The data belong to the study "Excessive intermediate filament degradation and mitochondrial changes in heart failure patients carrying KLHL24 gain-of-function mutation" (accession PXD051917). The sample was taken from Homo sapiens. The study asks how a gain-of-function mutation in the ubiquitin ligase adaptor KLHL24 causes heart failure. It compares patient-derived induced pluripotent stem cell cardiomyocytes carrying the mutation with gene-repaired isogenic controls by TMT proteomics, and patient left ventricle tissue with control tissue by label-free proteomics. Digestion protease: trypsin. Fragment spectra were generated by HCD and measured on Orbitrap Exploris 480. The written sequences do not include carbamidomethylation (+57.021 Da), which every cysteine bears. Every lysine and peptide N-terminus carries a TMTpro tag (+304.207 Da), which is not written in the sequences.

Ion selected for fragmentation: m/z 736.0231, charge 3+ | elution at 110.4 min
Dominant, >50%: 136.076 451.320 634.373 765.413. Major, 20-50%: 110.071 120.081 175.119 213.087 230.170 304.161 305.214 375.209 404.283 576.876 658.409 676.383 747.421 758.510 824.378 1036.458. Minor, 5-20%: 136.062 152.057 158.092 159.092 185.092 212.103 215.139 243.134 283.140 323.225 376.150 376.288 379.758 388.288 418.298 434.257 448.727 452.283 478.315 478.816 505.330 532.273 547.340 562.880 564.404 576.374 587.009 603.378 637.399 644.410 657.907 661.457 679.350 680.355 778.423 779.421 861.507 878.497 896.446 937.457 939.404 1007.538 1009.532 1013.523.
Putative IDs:
#1 VTEMLEYPDYELDER - 99%
Mods: only the fixed ones
Molecular formula: C91[13C]7H149N19[15N]2O34S
Calculated mass: 2205.0472 Da
Intensity explained: 39%
Bonds covered: 12 of 14
Taxon: Homo sapiens
Measured neutral mass: 2205.047 Da
Order not shown by the fragments: Y10-E11, L12-D13
Ion assignments:
- 175.119: y1 +R
- 304.161: y2 +E
- 532.273: y4 +LD
- 824.378: y6 +YE
- 939.404: y7 +D
- 1036.458: y8 +P
- 404.283: b1 +V
- 505.330: b2 +T
- 634.373: b3 +E
- 765.413: b4 +M
- 878.497: b5 +L
- 1007.538: b6 +E
- 158.092: y1-NH3
- 376.288: a1
- 376.150: int. YPD
- 136.076: Y immonium
- 305.214: cleaved tag
Apparently also in the isolation window: EIEAIESDSFVQQTFR (3+), giving b2 547.340, b3 676.383, y5 679.350, b4 747.421, y6 778.423